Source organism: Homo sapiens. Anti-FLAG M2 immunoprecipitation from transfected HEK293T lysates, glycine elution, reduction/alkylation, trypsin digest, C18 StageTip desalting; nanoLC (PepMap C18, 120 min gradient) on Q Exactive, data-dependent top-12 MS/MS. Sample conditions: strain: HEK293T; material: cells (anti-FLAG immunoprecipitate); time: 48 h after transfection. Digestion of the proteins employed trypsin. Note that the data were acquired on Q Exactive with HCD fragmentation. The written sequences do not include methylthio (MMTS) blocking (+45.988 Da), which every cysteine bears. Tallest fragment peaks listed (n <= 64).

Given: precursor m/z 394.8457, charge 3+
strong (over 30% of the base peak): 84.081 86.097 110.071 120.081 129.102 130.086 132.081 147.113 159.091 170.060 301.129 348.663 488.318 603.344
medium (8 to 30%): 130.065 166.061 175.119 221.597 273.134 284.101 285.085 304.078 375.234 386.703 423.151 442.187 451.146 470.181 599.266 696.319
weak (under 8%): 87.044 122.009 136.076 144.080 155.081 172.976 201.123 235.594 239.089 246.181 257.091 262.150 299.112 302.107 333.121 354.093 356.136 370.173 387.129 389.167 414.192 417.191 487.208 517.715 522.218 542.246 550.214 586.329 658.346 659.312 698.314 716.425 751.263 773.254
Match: WYHPGCFVK, confident
Chemical formula: C57H75N13O11S2
Theoretical neutral mass: 1181.5150 Da
Mass error: +0.2 ppm
Bond coverage: 6 of 8
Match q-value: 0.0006
Protein: Poly [ADP-ribose] polymerase 1 (PARP1, P09874)
Residues: 157-165
Residues the ladder does not order: W1-Y2, C6-F7
Fragment matches: 147.113 -> y1, 246.181 -> y2, 542.246 -> y4, 599.266 -> y5, 696.319 -> y6, 348.663 -> y6 2+, 417.191 -> y7 2+, 487.208 -> b3, 129.102 -> y1-H2O, 130.086 -> y1-NH3, 389.167 -> precursor-NH3 3+, 304.078 -> int PGC, 354.093 -> int GCF, 451.146 -> int PGCF, 550.214 -> int PGCFV, 84.081 -> imm(K-NH3), 110.071 -> imm(H), 120.081 -> imm(F), 136.076 -> imm(Y), 159.091 -> imm(W)